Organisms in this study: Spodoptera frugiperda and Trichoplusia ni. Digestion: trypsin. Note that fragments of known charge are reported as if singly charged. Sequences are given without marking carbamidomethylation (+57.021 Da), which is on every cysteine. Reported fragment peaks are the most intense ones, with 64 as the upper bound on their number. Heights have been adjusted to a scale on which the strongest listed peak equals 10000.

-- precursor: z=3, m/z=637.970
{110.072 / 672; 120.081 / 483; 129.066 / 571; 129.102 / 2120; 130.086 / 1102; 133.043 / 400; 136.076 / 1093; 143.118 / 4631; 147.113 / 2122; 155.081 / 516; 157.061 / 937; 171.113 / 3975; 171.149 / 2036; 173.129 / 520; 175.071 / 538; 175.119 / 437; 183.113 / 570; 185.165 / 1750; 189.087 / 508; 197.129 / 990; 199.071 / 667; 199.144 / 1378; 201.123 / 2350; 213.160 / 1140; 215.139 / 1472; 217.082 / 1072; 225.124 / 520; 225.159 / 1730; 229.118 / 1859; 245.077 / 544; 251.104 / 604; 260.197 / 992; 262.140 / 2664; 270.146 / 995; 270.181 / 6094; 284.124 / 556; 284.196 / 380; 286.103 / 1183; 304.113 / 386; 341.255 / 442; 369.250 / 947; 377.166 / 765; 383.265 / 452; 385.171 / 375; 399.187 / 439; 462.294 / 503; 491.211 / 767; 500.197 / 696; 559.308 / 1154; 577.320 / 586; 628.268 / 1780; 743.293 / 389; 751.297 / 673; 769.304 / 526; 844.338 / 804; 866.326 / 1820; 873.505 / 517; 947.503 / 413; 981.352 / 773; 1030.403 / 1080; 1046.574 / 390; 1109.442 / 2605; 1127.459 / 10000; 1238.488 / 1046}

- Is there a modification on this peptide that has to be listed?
  Yes. To be listed: deamidation on N16.

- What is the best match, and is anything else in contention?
  GLVVLSSEPGETDHNN[+0.9840]DK (confidence 95%)

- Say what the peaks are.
  Imm-H at 110.072; y1-H2O+ at 129.102; y1-NH3+ at 130.086; a2+ at 143.118; y1+ at 147.113; int(PG) at 155.081; int(SS-H2O) at 157.061; b2+ at 171.113; int(VV-CO) at 171.149; int(LS-CO) at 173.129; int(SS) at 175.071; int(LS-H2O) at 183.113; int(LV-CO) at 185.165; y3++ at 189.087; int(SE-H2O) at 199.071; int(VV) at 199.144; int(LS) at 201.123; int(LV) at 213.160; int(SE) at 217.082; y2+ at 262.140; b3+ at 270.181; int(EPG) at 284.124; int(SSE-H2O) at 286.103; int(SSE) at 304.113; a4+ at 341.255; b4+ at 369.250; y3+ at 377.166; int(PGET) at 385.171; y4+ at 491.211; int(PGETD) at 500.197; y5+ at 628.268; y6+ at 743.293; y7+ at 844.338; y9+ at 1030.403; y10-H2O+ at 1109.442; y10+ at 1127.459; y11-H2O+ at 1238.488